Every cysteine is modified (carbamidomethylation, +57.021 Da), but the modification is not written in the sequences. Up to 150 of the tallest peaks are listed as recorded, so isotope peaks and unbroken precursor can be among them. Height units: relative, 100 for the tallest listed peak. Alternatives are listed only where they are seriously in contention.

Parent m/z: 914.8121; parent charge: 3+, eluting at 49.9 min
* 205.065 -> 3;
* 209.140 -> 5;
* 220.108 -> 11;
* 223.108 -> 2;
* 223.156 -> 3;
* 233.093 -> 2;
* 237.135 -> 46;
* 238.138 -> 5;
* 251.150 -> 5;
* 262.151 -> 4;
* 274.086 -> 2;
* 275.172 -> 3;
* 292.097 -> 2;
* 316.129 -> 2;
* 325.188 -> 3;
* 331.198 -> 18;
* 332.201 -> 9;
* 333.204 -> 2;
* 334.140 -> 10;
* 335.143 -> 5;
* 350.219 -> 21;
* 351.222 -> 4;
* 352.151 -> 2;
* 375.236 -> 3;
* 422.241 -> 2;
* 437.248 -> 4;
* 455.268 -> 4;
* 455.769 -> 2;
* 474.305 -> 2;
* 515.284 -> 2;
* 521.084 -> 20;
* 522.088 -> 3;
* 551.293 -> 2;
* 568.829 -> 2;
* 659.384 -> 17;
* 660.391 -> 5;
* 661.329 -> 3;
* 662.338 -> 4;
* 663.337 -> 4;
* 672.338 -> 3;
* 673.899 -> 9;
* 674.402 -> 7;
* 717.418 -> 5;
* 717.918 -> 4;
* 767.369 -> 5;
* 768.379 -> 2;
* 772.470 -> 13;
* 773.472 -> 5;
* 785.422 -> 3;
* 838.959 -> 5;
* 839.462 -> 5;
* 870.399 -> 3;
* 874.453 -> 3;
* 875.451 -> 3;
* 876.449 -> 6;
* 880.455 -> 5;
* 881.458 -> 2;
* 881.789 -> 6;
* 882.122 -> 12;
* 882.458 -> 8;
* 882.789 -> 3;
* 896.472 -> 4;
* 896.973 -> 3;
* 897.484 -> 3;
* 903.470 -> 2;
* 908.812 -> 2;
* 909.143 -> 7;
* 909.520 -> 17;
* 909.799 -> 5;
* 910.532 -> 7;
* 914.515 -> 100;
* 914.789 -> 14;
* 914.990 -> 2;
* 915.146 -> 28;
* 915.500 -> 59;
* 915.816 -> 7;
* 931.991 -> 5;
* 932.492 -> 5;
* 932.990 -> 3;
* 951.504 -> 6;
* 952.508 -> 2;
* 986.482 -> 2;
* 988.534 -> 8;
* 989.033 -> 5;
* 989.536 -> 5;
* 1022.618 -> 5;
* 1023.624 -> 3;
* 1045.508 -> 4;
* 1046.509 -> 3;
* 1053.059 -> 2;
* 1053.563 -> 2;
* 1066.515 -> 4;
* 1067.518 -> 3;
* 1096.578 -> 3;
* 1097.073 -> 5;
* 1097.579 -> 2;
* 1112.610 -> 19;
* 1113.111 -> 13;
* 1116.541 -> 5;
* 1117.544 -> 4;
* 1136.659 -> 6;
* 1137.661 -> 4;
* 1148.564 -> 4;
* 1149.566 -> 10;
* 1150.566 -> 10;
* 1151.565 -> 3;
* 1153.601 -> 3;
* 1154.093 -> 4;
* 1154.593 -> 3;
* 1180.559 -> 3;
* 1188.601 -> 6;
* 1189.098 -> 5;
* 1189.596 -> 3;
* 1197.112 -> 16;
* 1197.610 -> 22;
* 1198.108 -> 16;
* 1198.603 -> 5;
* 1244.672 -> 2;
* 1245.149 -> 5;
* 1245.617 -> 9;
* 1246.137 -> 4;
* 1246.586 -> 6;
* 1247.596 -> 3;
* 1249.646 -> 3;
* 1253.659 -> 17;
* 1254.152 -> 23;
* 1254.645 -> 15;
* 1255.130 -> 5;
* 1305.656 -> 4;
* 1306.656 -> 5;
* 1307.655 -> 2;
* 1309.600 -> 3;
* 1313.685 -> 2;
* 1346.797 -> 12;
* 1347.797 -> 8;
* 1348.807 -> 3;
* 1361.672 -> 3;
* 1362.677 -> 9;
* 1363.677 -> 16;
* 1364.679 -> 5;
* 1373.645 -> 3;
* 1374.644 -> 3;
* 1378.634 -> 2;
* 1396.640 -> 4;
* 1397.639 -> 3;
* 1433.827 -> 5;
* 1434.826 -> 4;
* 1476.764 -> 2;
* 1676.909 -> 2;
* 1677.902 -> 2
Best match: VHISNSELADNESPLNLHLGQVISR
Estimated probability: 0.99
Precursor mass error: +1.8 ppm; Order not fixed by the main ion series: P14-L15, G20-Q21, S24-R25
Matched peaks: 262.15 is y2 | 375.24 is y3 | 474.31 is y4 | 659.38 is y6 | 772.47 is y7 | 909.52 is y8 | 455.27 is y8^2 | 1022.62 is y9 | 1136.66 is y10 | 568.83 is y10^2 | 1346.80 is y12 | 673.90 is y12^2 | 1433.83 is y13 | 717.42 is y13^2 | 1676.91 is y15 | 838.96 is y15^2 | 896.47 is y16^2 | 931.99 is y17^2 | 988.53 is y18^2 | 1053.06 is y19^2 | 1096.58 is y20^2 | 1153.60 is y21^2 | 1197.11 is y22^2 | 1253.66 is y23^2 | 881.79 is y24^3 | 237.14 is b2 | 350.22 is b3 | 437.25 is b4 | 551.29 is b5 | 767.37 is b7 | 880.46 is b8 | 951.50 is b9 | 1066.52 is b10 | 1180.56 is b11 | 1309.60 is b12 | 1396.64 is b13 | 1188.60 is y22-NH3^2 | 1245.15 is y23-NH3^2 | 1313.69 is y24-NH3^2 | 1378.63 is b13-H2O | 209.14 is a2 | 908.81 is p-H2O^3 | 909.14 is p-NH3^3 | 223.16 is int(HI-CO) | 251.15 is int(HI) | 325.19 is int(PLN) | 238.14 is b2 M+1 | 351.22 is b3 M+1 | 455.77 is y8^2 M+1 | 660.39 is y6 M+1 | 674.40 is y12^2 M+1 | 717.92 is y13^2 M+1 | 768.38 is b7 M+1 | 773.47 is y7 M+1 | 839.46 is y15^2 M+1 | 881.46 is b8 M+1 | 882.12 is y24^3 M+1 | 882.46 is y24^3 M+2 | 882.79 is y24^3 M+3 | 896.97 is y16^2 M+1 | 897.48 is y16^2 M+2 | 910.53 is y8 M+1 | 932.49 is y17^2 M+1 | 932.99 is y17^2 M+2 | 952.51 is b9 M+1 | 989.03 is y18^2 M+1 | 989.54 is y18^2 M+2 | 1023.62 is y9 M+1 | 1053.56 is y19^2 M+1 | 1067.52 is b10 M+1 | 1097.07 is y20^2 M+1 | 1097.58 is y20^2 M+2 | 1137.66 is y10 M+1 | 1154.09 is y21^2 M+1 | 1154.59 is y21^2 M+2 | 1189.10 is y22-NH3^2 M+1 | 1189.60 is y22-NH3^2 M+2 | 1197.61 is y22^2 M+1 | 1198.11 is y22^2 M+2 | 1198.60 is y22^2 M+3 | 1254.15 is y23^2 M+1 | 1254.65 is y23^2 M+2 | 1255.13 is y23^2 M+3 | 1347.80 is y12 M+1 | 1348.81 is y12 M+2 | 1397.64 is b13 M+1 | 1434.83 is y13 M+1 | 1677.90 is y15 M+1

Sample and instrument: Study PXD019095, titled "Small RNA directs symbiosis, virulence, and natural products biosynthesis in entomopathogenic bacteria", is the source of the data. The sample was taken from Photorhabdus laumondii. The study examines how the Hfq-dependent small RNA ArcZ controls specialized metabolite production in entomopathogenic bacteria by base-pairing with the mRNA of the repressor HexA. Label-free proteomics of bacterial cell pellets was used alongside transcriptomics to describe the regulon. The digestion used trypsin. Measured on Q Exactive.